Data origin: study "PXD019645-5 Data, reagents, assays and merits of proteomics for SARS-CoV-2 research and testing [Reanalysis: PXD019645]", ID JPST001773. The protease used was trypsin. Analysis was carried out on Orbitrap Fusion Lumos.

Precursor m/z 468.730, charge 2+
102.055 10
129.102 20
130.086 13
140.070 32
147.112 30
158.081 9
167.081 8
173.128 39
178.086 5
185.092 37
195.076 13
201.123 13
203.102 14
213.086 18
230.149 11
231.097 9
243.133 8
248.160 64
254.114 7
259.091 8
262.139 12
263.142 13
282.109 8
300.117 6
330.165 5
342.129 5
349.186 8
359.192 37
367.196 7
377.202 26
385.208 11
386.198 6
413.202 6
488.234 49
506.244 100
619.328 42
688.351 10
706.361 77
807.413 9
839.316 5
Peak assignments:
  147.11 y1+ +K
  248.16 y2+ +T
  377.20 y3+ +E
  506.24 y4+ +E
  619.33 y5+ +L
  706.36 y6+ +S
  807.41 y7+ +T
  231.10 b2+ +ET
  129.10 y1-H2O+
  130.09 y1-NH3+
  230.15 y2-H2O+
  359.19 y3-H2O+
  488.23 y4-H2O+
  688.35 y6-H2O+
  213.09 b2-H2O+
  300.12 b3-H2O+
  413.20 b4-H2O+
  102.06 a1+
  203.10 a2+
  173.13 internal SL-CO
  201.12 internal SL
  243.13 internal LE
  259.09 internal EE
  330.17 internal SLE
ID: ETSLEETK, 99%
Formula: C38H65N9O18; Backbone bonds with an ion: 7 of 7; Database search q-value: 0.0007; Observed mass: 935.445 Da